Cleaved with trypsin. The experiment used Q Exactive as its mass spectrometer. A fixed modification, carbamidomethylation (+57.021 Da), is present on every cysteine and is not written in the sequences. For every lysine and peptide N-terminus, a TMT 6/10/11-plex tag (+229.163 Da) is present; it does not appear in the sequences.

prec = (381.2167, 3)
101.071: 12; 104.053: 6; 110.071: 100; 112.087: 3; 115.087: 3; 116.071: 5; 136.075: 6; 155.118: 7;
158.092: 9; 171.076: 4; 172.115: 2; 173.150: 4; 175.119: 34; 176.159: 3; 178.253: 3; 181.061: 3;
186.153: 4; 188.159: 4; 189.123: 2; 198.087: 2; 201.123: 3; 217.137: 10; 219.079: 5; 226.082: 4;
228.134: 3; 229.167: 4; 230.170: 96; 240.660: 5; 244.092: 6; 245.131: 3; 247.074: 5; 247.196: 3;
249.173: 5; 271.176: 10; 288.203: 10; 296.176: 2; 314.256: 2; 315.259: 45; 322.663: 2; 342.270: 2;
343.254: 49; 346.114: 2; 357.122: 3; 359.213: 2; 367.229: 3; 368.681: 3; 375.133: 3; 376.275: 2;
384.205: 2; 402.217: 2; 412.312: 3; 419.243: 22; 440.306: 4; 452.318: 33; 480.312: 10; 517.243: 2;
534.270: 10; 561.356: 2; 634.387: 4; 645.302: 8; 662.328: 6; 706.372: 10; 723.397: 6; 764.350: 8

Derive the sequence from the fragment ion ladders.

The precursor ion (m/z 381.2167, charge 3+) has a neutral mass of 1140.628 Da.

The y series goes from the C-terminus, and its starting value is water plus a proton (19.018):
y1 175.119: +156.101 = R
y2 288.203: +113.084 = L/I
y3 419.243: +131.040 = M
y4 534.270: +115.027 = D
y5 662.328: +128.058 = Q
Mass difference, last y ion to MH+: 479.31 = a gap, perhaps H + L/I, after taking off the terminal +229.16

b ions read from the N-terminal end; the starting point is a proton (1.007):
b1 343.254: +342.247 = L/I with the terminal +229.16
b2 480.312: +137.058 = H
b4 723.397: +243.085 = a gap, perhaps D + Q, or E + N, or G + W
What remains between the final b ion and the whole peptide (MH+, less water)? 400.23 = a stretch that the mass alone does not identify

matched_peptide = IHQDMIR; calculated_mass = 1140.628 Da. Caveat: nothing in these steps tells L from I.

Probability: 95%
Assigned peaks: imm Q at 101.071, imm M at 104.053, imm H at 110.071, imm R-NH3 at 112.087, y1-NH3 at 158.092, y1 at 175.119, internal-MI-CO at 217.137, internal-DM-CO at 219.079, tag ion at 230.170, b2^2 at 240.660, internal-QD at 244.092, internal-MI at 245.131, internal-DM at 247.074, y2-NH3 at 271.176, y2 at 288.203, b3-NH3^2 at 296.176, a1 at 315.259, y5-H2O^2 at 322.663, b1 at 343.254, internal-QDM at 375.133, y3-NH3 at 402.217, y3 at 419.243, a2 at 452.318, b2 at 480.312, y4-NH3 at 517.243, y4 at 534.270, y5-NH3 at 645.302, y5 at 662.328, b4-NH3 at 706.372, b4 at 723.397